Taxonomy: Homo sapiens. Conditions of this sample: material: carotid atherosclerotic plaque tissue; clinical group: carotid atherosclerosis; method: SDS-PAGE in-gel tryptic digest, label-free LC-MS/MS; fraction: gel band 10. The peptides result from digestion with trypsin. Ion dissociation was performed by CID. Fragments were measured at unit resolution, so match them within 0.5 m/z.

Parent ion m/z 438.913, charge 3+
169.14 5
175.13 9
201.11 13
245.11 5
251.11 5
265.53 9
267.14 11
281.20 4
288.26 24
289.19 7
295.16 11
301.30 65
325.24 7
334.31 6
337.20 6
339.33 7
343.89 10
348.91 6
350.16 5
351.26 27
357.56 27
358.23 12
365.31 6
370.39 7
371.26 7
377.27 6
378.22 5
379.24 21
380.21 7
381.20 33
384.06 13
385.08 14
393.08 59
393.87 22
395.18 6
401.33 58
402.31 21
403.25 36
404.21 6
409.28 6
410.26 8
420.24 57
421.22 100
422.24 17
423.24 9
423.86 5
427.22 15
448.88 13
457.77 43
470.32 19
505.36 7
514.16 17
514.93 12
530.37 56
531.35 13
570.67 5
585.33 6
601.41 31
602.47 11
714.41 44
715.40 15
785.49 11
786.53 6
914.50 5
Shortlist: {"TIEKEISPEIR": "leaning, 70%", "LSLSLSPSPQTGK": "doubtful, 10%"}
Fragment annotation for the leading candidate:
175.13  y1
288.26  y2
301.30  y5²⁺ or b5²⁺
357.56  y6²⁺ or b6²⁺
401.33  b7²⁺
505.36  b9-H2O²⁺
514.16  b9²⁺ or y4
601.41  y5 or b5
714.41  y6 or b6